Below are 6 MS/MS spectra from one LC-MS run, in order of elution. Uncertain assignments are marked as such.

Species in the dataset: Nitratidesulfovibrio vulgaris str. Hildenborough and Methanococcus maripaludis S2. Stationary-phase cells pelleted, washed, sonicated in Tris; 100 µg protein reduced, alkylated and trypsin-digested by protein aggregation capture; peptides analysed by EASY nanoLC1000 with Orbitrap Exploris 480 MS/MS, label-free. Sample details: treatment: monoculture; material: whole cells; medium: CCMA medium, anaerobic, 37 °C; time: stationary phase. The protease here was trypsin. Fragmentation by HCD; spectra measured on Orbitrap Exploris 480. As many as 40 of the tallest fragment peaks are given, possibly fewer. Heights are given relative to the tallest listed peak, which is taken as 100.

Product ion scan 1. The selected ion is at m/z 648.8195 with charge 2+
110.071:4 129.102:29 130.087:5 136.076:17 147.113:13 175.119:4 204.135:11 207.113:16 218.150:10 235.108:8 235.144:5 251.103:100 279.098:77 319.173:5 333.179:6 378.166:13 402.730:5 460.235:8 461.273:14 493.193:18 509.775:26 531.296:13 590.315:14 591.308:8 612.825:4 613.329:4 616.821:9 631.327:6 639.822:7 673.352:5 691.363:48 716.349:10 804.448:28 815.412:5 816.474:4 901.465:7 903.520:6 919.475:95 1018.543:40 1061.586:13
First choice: DYVDITEKEGK - 99%
Calculated mass: 1295.6245 Da; Mass error: -0.0 ppm; Intensity explained: 80%; Backbone bonds with an ion: 10 of 10
Marked peaks:
- 129.102: y1-H2O
- 130.087: y1-NH3
- 136.076: imm(Y)
- 147.113: y1
- 204.135: y2
- 251.103: a2
- 279.098: b2
- 333.179: y3
- 378.166: b3
- 402.730: y7++
- 461.273: y4
- 493.193: b4
- 509.775: y9++
- 590.315: y5
- 591.308: y10++
- 673.352: y6-H2O
- 691.363: y6
- 804.448: y7
- 901.465: y8-H2O
- 919.475: y8
- 1018.543: y9

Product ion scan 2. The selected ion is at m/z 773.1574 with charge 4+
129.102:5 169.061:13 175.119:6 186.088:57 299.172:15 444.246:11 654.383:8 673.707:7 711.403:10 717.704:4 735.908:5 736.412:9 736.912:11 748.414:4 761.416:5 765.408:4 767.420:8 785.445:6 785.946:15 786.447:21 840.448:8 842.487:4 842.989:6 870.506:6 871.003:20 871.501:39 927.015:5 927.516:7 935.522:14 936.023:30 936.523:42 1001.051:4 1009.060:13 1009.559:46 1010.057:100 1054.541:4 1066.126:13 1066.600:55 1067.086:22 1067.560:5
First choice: TGHVMYVKDQVGKPLDAPVDVGEPIPEAK - 60%
Marked peaks:
- 129.102: y1-H2O
- 444.246: y4
- 654.383: y6
- 717.704: b20+++
- 840.448: y8
- 1054.541: y10

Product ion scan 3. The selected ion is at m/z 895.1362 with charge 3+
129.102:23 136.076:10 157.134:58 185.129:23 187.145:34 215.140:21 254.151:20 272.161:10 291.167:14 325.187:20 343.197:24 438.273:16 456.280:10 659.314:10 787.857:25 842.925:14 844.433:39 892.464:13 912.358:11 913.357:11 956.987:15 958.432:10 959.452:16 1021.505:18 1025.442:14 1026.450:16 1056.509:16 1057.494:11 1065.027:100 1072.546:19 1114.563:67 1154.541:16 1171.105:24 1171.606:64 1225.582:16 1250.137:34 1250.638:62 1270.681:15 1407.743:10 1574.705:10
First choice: AIGTLVSEEVYNHVVLDGKTYYGR - 99%
Calculated mass: 2682.3653 Da; Mass error: +8.0 ppm; Intensity explained: 82%; Backbone bonds with an ion: 15 of 23
Marked peaks:
- 136.076: imm(Y)
- 157.134: a2
- 185.129: b2
- 187.145: int(TL-CO)
- 215.140: int(TL)
- 254.151: int(IGT-H2O)
- 272.161: int(IGT)
- 325.187: b4-H2O
- 343.197: b4
- 438.273: b5-H2O
- 456.280: b5
- 659.314: y5
- 842.925: y14++
- 844.433: y7
- 892.464: y15++
- 956.987: y16++
- 959.452: y8
- 1021.505: y17++
- 1056.509: y18-NH3++
- 1065.027: y18++
- 1072.546: y9
- 1114.563: y19++
- 1171.105: y20++
- 1171.606: y10
- 1250.137: y22++
- 1250.638: y22++ isotope
- 1270.681: y11
- 1407.743: y12

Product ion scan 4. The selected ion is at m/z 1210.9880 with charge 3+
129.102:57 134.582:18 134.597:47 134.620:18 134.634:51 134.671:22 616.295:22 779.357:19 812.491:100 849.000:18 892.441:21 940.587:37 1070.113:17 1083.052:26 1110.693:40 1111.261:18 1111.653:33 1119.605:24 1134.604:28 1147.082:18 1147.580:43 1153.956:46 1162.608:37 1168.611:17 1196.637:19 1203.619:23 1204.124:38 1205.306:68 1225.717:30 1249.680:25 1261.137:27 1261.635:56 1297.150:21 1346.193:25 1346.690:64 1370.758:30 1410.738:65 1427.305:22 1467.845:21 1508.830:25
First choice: TAKGEEYLNKMVEAGALETKEIDAVKPGLGLVEK - 90%
Calculated mass: 3629.9226 Da; Mass error: +5.4 ppm; Intensity explained: 55%; Backbone bonds with an ion: 10 of 33
Marked peaks:
- 129.102: y1-H2O
- 616.295: b6
- 779.357: b7
- 812.491: y8
- 849.000: y16++
- 892.441: b8
- 940.587: y9
- 1110.693: y11
- 1147.082: b21++
- 1147.580: b21++ isotope
- 1203.619: b22++
- 1204.124: b22++ isotope
- 1205.306: parent-NH3+++
- 1225.717: y12
- 1261.137: b23++
- 1261.635: b23++ isotope
- 1346.193: b25++
- 1346.690: b12-H2O
- 1467.845: y14

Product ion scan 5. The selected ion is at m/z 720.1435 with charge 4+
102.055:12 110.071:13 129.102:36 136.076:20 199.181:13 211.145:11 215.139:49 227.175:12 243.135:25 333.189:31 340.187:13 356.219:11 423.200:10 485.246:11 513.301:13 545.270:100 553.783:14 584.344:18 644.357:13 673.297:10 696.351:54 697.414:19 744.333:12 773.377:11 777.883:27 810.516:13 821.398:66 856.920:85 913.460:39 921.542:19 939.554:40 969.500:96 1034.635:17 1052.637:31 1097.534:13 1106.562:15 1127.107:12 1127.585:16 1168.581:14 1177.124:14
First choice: EILLAKDGVILASYGVEHPVLDPDTGR - 99%
Calculated mass: 2876.5284 Da; Mass error: +5.7 ppm; Intensity explained: 77%; Backbone bonds with an ion: 13 of 26
Marked peaks:
- 102.055: a1
- 110.071: imm(H)
- 136.076: imm(Y)
- 199.181: int(IL-CO)
- 215.139: a2
- 227.175: int(IL)
- 243.135: b2
- 333.189: y3
- 356.219: b3
- 423.200: int(GVEH)
- 545.270: y5
- 553.783: y10++
- 696.351: y13++
- 773.377: y7
- 777.883: y14++
- 821.398: y15++
- 856.920: y16++
- 913.460: y17++
- 921.542: b9-H2O
- 939.554: b9
- 969.500: y9
- 1034.635: b10-H2O
- 1052.637: b10
- 1106.562: y10

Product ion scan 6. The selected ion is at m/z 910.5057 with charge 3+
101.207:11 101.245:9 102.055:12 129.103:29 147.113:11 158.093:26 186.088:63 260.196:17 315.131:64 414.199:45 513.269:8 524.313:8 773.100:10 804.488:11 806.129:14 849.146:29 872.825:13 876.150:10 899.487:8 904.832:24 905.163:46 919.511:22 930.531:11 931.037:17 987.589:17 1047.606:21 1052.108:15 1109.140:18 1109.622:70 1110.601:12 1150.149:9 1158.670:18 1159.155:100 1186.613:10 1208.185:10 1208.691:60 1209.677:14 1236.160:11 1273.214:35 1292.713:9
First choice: NAEVVDEIKDITELLKDTESKVLK - 90%
Calculated mass: 2728.4746 Da; Mass error: +7.6 ppm; Intensity explained: 48%; Backbone bonds with an ion: 10 of 23
Marked peaks:
- 102.055: imm(E)
- 129.103: y1-H2O
- 147.113: y1
- 158.093: a2
- 186.088: b2
- 260.196: y2
- 315.131: b3
- 414.199: b4
- 513.269: b5
- 524.313: y9++
- 804.488: y7
- 904.832: parent-NH3+++
- 905.163: parent-NH3+++ isotope
- 919.511: y8
- 930.531: y16++
- 931.037: y16++ isotope
- 1047.606: y9
- 1150.149: y20-NH3++
- 1208.185: y21++